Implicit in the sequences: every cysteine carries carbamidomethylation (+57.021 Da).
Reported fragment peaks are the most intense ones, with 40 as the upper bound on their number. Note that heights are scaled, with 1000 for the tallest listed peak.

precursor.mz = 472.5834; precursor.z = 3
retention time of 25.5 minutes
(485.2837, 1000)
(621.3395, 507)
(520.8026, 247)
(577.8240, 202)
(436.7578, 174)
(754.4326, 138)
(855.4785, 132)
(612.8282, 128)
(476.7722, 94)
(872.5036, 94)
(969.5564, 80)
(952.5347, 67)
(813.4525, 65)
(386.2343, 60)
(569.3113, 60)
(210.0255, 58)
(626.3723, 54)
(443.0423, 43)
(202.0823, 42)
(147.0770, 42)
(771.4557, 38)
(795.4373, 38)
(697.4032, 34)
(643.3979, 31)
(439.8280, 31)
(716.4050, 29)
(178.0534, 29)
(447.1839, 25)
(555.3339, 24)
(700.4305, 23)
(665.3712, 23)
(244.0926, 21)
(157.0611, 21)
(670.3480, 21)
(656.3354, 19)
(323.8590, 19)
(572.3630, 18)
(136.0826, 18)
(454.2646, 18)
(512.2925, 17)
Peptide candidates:
1. SSSNAPTGAAGALRR (very high)
Modifications: none
Molecular formula: C56H98N22O21
Calculated mass: 1414.7277 Da
Precursor mass error: +0.5 ppm
Explained intensity: 88%
Backbone bonds with an ion: 8 of 14
Neutral mass: 1414.728 Da
Order not shown by the fragments: G8-A9, G11-R15
Ions assigned: 147.0770 [a2]; 157.0611 [b2-H2O]; 202.0823 [int(SN)]; 244.0926 [b3-H2O]; 386.2343 [y8^2]; 436.7578 [y9^2]; 447.1839 [b5]; 476.7722 [y10-NH3^2]; 485.2837 [y10^2]; 512.2925 [y11-NH3^2]; 520.8026 [y11^2]; 555.3339 [y5-NH3]; 569.3113 [y12-NH3^2]; 572.3630 [y5]; 577.8240 [y12^2]; 612.8282 [y13-NH3^2]; 621.3395 [y13^2]; 626.3723 [y6-NH3]; 643.3979 [y6]; 656.3354 [y14-NH3^2]; 754.4326 [y8-NH3]; 771.4557 [y8]; 855.4785 [y9-NH3]; 872.5036 [y9]; 952.5347 [y10-NH3]; 969.5564 [y10]

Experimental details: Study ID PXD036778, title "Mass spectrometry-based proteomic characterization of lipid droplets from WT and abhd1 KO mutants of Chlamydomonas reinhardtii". The origin of the sample is Chlamydomonas reinhardtii. The sample: material: isolated lipid droplets; treatment: nitrogen starvation; genotype: abhd1-1 knockout. Cleaved with trypsin. Note that the instrument was Q Exactive HF.